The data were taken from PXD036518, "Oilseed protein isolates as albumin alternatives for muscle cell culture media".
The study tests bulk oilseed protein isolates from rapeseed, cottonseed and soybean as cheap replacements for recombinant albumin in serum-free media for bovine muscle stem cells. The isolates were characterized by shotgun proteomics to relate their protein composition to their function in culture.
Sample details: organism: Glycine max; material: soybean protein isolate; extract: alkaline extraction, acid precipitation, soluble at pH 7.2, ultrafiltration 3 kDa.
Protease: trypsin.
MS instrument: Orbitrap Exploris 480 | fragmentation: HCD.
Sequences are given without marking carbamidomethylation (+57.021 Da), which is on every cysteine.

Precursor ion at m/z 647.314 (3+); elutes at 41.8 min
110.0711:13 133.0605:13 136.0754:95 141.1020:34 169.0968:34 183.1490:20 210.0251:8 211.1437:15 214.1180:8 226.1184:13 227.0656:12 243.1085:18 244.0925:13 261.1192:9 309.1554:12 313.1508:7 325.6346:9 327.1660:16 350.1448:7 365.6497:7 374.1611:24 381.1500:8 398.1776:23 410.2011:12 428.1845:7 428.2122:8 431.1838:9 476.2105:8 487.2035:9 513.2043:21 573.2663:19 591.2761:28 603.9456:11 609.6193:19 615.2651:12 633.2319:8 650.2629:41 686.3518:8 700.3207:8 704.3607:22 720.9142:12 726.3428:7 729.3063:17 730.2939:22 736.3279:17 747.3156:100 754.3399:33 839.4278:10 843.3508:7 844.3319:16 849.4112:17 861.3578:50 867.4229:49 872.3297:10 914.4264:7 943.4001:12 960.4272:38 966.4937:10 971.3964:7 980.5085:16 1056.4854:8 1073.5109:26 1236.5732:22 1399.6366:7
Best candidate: IPAGTTYYLVNPHDHQN
Certainty: confident
Other possibilities: -
Calculated monoisotopic mass: 1938.9224 Da; Bond coverage: 13 of 16; Precursor neutral mass: 1938.920 Da
Peak labels: 747.3156 [y6], 136.0754 [imm(Y)], 861.3578 [y7], 867.4229 [b8], 650.2629 [y5], 960.4272 [y8], 141.1020 [int. PA-CO], 169.0968 [int. PA], 591.2761 [int. PAGTTY], 1073.5109 [y9], 374.1611 [y6^2], 398.1776 [y3], 730.2939 [y6-NH3], 704.3607 [b7], 1236.5732 [y10], 513.2043 [y4], 183.1490 [a2], 609.6193 [y16^3], 243.1085 [y2-H2O], 729.3063 [y6-H2O], 849.4112 [b8-H2O], 980.5085 [b9], 327.1660 [int. PAGT], 844.3319 [y7-NH3], 211.1437 [b2], 226.1184 [int. PAG], 244.0925 [y2-NH3], 133.0605 [y1], 110.0711 [imm(H)], 615.2651 [int. PHDHQ], 943.4001 [y8-NH3], 839.4278 [a8], 487.2035 [int. PHDH], 261.1192 [y2], 325.6346 [y5^2], 431.1838 [y7^2], 686.3518 [b7-H2O], 428.2122 [int. PAGTT], 700.3207 [y11^2], 214.1180 [int. VN], 381.1500 [y3-NH3], 1056.4854 [y9-NH3], 633.2319 [y5-NH3], 1399.6366 [y11], 843.3508 [y7-H2O], 350.1448 [int. PHD], 365.6497 [y6-NH3^2]